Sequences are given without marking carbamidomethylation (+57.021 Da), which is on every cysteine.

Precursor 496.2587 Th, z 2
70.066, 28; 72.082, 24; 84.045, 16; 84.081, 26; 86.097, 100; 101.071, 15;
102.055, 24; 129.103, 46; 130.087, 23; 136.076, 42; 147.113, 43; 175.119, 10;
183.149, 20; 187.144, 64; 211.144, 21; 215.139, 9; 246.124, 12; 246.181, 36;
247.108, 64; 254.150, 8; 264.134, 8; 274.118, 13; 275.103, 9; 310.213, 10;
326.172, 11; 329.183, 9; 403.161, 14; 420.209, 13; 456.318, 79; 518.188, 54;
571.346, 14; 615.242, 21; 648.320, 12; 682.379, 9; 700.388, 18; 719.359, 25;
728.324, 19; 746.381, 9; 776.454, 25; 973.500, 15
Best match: QYEDPIVK
P(correct): 0.99
Mods: none | Bond coverage: 5 of 7 | Order taken from the database: Q1-Y2, P5-I6
Interpreted peaks: 86.10 imm(L/I), 456.32 y4, 518.19 b4-H2O, 129.10 y1-H2O, 147.11 y1, 136.08 imm(Y), 246.18 y2, 70.07 imm(P), 84.08 imm(K-NH3), 102.06 imm(E), 72.08 imm(V), 130.09 y1-NH3, 615.24 b5-H2O, 211.14 internal PI, 183.15 internal PI-CO, 728.32 b6-H2O, 700.39 y6, 84.05 imm(E-H2O), 101.07 a1, 571.35 y5, 403.16 b3-H2O, 274.12 b2-H2O, 326.17 internal DPI, 310.21 internal PIV, 275.10 b2-NH3, 682.38 y6-H2O, 264.13 a2

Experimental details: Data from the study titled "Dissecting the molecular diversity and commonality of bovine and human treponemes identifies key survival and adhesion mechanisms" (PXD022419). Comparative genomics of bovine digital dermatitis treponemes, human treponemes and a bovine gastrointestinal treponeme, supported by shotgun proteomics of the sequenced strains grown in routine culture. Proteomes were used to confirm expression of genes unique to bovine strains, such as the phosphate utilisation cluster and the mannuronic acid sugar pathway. Sample conditions: organism: Treponema phagedenis; material: cell pellet. Enzyme used for proteolysis: trypsin. The measurements were made on Q Exactive.